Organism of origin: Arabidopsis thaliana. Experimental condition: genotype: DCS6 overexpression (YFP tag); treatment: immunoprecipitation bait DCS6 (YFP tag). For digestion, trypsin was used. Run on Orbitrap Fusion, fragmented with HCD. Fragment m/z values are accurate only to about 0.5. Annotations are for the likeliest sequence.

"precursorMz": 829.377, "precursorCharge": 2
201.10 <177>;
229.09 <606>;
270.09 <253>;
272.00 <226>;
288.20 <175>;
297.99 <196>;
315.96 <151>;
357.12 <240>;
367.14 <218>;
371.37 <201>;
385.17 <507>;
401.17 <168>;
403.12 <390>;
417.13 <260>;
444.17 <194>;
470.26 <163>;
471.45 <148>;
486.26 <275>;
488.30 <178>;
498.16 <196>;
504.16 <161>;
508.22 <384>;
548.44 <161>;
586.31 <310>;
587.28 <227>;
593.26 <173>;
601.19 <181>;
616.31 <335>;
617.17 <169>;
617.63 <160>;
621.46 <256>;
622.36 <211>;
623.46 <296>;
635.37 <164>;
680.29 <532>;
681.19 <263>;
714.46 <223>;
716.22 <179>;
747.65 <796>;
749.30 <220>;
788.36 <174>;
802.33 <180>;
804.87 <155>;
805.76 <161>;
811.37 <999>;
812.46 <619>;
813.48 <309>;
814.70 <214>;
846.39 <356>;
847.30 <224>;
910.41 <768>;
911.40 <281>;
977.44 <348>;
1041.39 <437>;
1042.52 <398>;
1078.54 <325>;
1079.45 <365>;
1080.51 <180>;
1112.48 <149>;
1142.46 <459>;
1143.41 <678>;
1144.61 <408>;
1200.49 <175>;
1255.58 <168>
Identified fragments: 508.22: y4, 680.29: y6, 811.37: y7, 910.41: y8, 1041.39: y9, 1142.46: y10, 1255.58: y11, 229.09: b2, 403.12: b4, 385.17: b4-H2O, 498.16: b5-H2O, 201.10: a2, 288.20: a3, 488.30: a5, 681.19: y6 13C, 812.46: y7 13C, 911.40: y8 13C
Top hit: IDSSLTMVMGDDM(ox)VK
Confidence: confident, 99%
Next best: n/a
PTMs: oxidation on M13
Formula: C67H116N16O26S3
Calculated monoisotopic mass: 1656.7409 Da
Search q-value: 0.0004
Observed mass: 1656.739 Da
Order not shown by the fragments: I1-D2, G10-D11, D12-K15